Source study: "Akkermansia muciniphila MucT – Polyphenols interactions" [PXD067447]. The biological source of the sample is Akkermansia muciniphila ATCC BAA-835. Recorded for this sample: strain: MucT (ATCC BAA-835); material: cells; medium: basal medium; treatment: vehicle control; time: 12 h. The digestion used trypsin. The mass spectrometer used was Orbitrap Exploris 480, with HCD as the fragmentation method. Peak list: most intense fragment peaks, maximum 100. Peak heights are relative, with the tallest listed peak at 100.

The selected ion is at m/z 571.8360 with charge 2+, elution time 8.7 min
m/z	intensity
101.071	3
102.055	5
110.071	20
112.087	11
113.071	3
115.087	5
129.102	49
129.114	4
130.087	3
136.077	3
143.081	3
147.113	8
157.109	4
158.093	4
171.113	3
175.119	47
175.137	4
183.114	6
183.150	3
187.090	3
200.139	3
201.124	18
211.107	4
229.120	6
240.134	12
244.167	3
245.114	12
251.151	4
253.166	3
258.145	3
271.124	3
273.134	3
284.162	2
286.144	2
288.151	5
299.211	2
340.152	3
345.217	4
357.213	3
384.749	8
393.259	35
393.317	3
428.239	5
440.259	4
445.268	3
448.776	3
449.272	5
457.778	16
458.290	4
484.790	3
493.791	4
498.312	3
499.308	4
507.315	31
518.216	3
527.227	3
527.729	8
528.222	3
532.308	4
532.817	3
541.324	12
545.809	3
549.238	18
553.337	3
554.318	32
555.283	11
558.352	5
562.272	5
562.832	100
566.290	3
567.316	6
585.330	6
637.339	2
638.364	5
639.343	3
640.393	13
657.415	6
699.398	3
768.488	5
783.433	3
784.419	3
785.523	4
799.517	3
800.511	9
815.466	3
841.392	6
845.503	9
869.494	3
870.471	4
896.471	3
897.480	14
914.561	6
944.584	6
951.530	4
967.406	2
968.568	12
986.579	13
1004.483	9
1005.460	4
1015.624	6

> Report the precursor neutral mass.
The expression (m/z − 1.00728) × 2 evaluates to 1141.657 Da.

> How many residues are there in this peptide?
9 amino acid residues.

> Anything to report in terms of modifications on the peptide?
No.

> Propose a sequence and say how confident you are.
EVEKVLNRR
Probability: 99%
Could also be: none

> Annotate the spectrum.
- p-H2O++, 562.832
- y1, 175.119
- y6++, 393.259
- y8++, 507.315
- a2, 201.124
- y7++, 457.778
- y5-NH3, 640.393
- b8, 968.568
- y4-NH3, 541.324
- internal-EK-H2O, 240.134
- immonium R-NH3, 112.087
- y6-NH3++, 384.749
- b2, 229.120
- y7, 914.561
- b5-H2O, 567.316
- b5, 585.330
- y5, 657.415
- y6-NH3, 768.488
- a1, 102.055
- y7-NH3++, 449.272
- y3-NH3, 428.239
- y4, 558.352
- b2-H2O, 211.107
- b8-NH3, 951.530
- y1-H2O, 157.109
- y1-NH3, 158.093
- immonium R, 129.114
- y6, 785.523
- b8++, 484.790
- y3, 445.268
- internal-EK, 258.145
- y8-H2O++, 498.312
- internal-VEK, 357.213
- y7-H2O++, 448.776
- b3-H2O, 340.152
- b5-H2O++, 284.162